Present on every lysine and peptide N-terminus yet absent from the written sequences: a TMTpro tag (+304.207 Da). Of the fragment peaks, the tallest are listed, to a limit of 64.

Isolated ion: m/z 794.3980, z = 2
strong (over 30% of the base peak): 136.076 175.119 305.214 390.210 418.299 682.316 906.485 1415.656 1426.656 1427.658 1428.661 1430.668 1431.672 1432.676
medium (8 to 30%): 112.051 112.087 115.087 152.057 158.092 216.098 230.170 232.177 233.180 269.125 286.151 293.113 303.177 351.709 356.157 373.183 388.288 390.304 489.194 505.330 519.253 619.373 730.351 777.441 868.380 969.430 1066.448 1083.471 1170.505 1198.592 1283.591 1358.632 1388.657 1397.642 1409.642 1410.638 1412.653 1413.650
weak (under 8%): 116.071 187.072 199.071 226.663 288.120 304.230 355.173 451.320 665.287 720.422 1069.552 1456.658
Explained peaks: y1 175.119, y3 390.210, immonium Y 136.076, intact tag 305.214, y5 682.316, b1 418.299, b6 906.485, y10 1170.505, a1 390.304, y1-NH3 158.092, y2-NH3 286.151, internal-NT 216.098, immonium R-NH3 112.087, y3-NH3 373.183, y2 303.177, internal-EY 293.113, y4 519.253, b2 505.330, y7 868.380, b3 619.373, y9-NH3 1066.448, y8 969.430, y9 1083.471, b5 777.441, b8 1198.592, b4 720.422, b7 1069.552, y5-NH3 665.287, internal-TGE 288.120, internal-GE 187.072
Match: LSNTGEYESQR
Probability correct: 0.99
Modifications: only the fixed ones | Calculated monoisotopic mass: 1586.7861 Da | Backbone bonds with an ion: 10 of 10 | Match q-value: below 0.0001 | Protein match: Isoform 2 of Probable thioesterase PNKD (PNKD, Q8N490-2)

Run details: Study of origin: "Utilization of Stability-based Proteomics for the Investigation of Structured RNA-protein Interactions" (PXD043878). Sample from Homo sapiens. Conditions of this sample: strain: LNCaP; material: nuclear lysate. The proteins were cleaved with trypsin. Measured on Orbitrap Exploris 480 (HCD).